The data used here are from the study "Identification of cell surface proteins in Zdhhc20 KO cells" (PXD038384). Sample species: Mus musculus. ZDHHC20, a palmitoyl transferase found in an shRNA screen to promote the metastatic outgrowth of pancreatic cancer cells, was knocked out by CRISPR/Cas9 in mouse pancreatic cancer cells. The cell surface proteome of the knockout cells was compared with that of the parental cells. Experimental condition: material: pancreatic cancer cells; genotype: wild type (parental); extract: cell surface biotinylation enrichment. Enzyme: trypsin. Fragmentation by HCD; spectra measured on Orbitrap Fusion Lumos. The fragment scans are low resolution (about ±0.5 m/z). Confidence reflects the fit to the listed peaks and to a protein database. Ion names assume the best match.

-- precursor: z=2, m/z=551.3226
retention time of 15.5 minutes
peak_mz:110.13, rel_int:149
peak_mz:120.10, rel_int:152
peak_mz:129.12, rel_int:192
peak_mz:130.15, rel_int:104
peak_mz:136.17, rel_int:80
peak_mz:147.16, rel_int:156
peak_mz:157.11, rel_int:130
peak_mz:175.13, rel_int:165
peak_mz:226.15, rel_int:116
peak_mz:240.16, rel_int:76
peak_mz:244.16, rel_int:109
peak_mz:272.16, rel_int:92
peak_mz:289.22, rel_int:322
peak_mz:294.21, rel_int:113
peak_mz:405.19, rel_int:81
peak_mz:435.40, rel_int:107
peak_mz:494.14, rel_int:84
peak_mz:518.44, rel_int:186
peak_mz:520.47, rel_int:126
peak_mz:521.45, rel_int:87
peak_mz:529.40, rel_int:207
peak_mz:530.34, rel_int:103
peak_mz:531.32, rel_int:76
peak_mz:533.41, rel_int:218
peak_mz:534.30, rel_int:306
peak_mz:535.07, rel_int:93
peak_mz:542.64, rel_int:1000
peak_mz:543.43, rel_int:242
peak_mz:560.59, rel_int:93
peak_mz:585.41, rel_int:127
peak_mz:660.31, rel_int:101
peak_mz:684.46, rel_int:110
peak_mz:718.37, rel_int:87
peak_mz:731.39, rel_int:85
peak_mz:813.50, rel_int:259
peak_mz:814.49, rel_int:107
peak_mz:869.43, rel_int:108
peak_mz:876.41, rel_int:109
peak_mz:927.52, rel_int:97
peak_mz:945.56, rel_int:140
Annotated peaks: y1 = 175.13; y2 = 289.22; y6 = 731.39; y8 = 945.56; b5 = 585.41; b6 = 684.46; b7 = 813.50; b8 = 927.52; y1-H2O = 157.11; y2-NH3 = 272.16; b2-H2O = 240.16; a1 = 129.12; p-H2O²⁺ = 542.64; b7 M+1 = 814.49
Match: RTLTLVENR (99%)
Elemental formula: C46H84N16O15 | Precursor error: +0.4 ppm | Intensity explained: 46% | Cleavages seen: 6 of 8 | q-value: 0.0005 | From protein: Immunoglobulin superfamily member 3 (Igsf3, Q6ZQA6) | Organism: Mus musculus | Order not fixed by the main ion series: T2-L3, T4-L5